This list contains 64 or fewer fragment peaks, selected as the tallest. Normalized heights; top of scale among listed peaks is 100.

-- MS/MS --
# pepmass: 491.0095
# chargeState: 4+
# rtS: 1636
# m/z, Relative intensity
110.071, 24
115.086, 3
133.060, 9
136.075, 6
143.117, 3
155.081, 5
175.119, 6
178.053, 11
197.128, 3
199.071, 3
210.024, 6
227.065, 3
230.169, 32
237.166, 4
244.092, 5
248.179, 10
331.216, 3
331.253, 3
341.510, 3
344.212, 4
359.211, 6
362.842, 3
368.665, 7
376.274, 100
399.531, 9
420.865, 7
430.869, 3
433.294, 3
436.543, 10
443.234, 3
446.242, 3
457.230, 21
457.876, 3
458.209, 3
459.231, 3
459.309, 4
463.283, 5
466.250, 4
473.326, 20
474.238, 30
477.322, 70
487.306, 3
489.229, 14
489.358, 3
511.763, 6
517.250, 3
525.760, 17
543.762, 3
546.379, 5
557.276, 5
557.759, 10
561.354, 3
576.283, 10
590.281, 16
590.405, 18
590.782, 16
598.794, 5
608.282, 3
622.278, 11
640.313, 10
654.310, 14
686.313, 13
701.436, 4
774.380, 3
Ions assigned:
- y1 +K(+229.16), 376.274
- y2 +T, 477.322
- y3 +L, 590.405
- b1 +(+229.16)-E, 359.211
- b2 +D, 474.238
- b6^2, 489.229
- b7^2 +H, 557.759
- b8^2 +E, 622.278
- b9^2 +Q, 686.313
- b9^3, 457.876
- y2-H2O, 459.309
- y4-NH3, 701.436
- b3-CH4SO, 557.276
- a1, 331.216
- a2, 446.242
- H immonium, 110.071
- tag ion, 230.169
- b9^3 iso1, 458.209
Candidate: (+229.16)-EDM(+15.99)EARHEQLTK(+229.16), 0.99
Modifications: a TMT 6/10/11-plex tag on the N-terminus, oxidation on M3 and a TMT 6/10/11-plex tag on K12
Elemental formula: C76[13C]8H139N21[15N]2O28S
Monoisotopic mass: 1960.0090 Da
Matched intensity: 54%
Backbone bonds with an ion: 8 of 11
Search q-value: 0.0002

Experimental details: Proteins were cut into peptides with trypsin.